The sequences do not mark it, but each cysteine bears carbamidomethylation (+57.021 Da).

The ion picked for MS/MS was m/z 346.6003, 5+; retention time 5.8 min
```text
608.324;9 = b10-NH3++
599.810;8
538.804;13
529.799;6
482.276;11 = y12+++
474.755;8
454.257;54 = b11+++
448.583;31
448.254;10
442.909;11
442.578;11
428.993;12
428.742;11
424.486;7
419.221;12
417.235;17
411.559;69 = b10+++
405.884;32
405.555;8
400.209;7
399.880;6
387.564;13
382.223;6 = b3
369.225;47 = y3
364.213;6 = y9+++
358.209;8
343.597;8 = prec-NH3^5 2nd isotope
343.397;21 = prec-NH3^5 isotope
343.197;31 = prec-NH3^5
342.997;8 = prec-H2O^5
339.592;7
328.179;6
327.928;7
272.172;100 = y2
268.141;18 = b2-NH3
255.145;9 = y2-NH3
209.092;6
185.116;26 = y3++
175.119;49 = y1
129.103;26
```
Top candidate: QRPTRPPRQDKPPR
Probability: 99%
Not ruled out: none
Modified residues: none
Error: -0.3 ppm
Species: Mus musculus
Precursor neutral mass: 1727.965 Da

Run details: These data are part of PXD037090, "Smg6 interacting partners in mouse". Sample origin: Mus musculus. Recorded for this sample: material: testis lysate; treatment: immunoprecipitation with anti-SMG6. Digested with trypsin. Mass spectrometer: LTQ Orbitrap Elite. Fragmentation method: HCD.